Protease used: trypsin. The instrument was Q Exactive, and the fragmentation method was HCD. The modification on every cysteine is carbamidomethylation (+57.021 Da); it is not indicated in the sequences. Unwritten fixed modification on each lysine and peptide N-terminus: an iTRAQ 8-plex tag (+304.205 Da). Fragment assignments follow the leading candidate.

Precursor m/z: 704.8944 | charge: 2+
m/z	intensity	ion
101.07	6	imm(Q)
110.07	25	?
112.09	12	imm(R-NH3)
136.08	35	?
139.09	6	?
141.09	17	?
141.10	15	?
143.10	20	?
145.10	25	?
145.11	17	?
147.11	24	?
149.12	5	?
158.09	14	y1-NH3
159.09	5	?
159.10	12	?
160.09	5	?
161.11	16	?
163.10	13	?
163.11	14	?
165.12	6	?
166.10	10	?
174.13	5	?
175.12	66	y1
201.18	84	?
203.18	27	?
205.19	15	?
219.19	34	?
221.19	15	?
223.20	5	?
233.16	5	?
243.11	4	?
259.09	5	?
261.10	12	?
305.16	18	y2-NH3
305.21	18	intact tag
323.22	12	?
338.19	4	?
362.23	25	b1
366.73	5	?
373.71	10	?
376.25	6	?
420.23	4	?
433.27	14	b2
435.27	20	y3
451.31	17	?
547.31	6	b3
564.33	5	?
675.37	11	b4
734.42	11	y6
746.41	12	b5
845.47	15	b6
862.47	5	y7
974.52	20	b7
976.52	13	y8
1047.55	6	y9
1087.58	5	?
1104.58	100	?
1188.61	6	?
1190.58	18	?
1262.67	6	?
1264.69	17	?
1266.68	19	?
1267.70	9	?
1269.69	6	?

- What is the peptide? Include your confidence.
  GANQAVELFR, probability 99%

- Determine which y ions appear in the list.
  y1, y3, y6, y7, y8 and y9.

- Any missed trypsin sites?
  Missed cleavages: none.

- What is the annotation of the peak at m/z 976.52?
  The peak at m/z 976.52 comes from y8, that is, the last 8 residues (NQAVELFR), charge 1+.

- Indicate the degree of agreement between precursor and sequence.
  The calculated m/z comes out at 704.8961, for an error of -2.5 ppm.